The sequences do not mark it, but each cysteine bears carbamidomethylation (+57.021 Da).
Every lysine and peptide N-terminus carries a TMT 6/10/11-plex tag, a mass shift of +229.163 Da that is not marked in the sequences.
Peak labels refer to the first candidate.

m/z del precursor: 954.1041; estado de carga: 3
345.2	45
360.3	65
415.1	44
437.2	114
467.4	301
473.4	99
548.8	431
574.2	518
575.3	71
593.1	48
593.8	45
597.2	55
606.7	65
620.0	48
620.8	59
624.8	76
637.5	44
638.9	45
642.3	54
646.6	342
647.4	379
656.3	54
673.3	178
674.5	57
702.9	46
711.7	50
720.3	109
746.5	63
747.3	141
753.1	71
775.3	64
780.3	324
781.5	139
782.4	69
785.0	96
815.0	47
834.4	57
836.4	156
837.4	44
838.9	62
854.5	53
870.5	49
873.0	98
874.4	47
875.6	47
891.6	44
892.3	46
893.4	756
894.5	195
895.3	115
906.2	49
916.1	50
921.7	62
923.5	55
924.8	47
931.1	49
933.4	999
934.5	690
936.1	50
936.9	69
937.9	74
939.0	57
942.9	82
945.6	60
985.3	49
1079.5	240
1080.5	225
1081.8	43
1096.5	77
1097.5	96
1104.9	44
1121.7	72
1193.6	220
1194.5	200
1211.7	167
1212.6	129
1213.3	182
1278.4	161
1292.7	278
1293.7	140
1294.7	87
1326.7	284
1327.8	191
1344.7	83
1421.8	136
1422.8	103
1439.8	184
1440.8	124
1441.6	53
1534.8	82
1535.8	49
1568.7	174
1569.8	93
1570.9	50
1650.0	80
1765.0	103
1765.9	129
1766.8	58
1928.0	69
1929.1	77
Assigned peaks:
- y3, 437.2
- y4, 574.2
- y5, 673.3
- y6, 836.4
- y7, 933.4
- y7++, 467.4
- y8, 1096.5
- y8++, 548.8
- y9, 1211.7
- y11++, 720.3
- y12, 1568.7
- y12++, 785.0
- y13++, 834.4
- y14++, 891.6
- b2, 473.4
- b4, 780.3
- b5, 893.4
- b7, 1079.5
- b8, 1193.6
- b9, 1292.7
- b10, 1421.8
- b11, 1534.8
- b14, 1928.0
- b19++, 1278.4
- y5-NH3, 656.3
- y4 isotope, 575.3
- y5 isotope, 674.5
- y6 isotope, 837.4
- b5 isotope, 894.5
- y7 isotope, 934.5
- b9 isotope, 1293.7
- b10 isotope, 1422.8
- b11 isotope, 1535.8
- y12 isotope, 1569.8
- b14 isotope, 1929.1
ID: ENFCIGENVQ(+0.98)LDDYPYVHMMR (98%)
Modifications: deamidation on Q10
Formula: C122[13C]4H187N30[15N]O39S3
Calculated monoisotopic mass: 2859.2869 Da
Bonds covered: 16 of 20
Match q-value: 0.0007
From protein: Uncharacterized protein (PAPYR_6440, A0ABQ8UF94)
Residues: 37-57
Organism: Paratrimastix pyriformis
Order not shown by the fragments: E1-N2, F3-C4, G6-E7, M20-R21

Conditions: The sample was taken from Paratrimastix pyriformis. Recorded for this sample: material: cells; tmt channels: differential centrifugation subcellular fractions (LOPIT). Protease used: trypsin. The instrument was Orbitrap Fusion, and the fragmentation method was CID. Expect fragment mass errors of up to 0.5 m/z.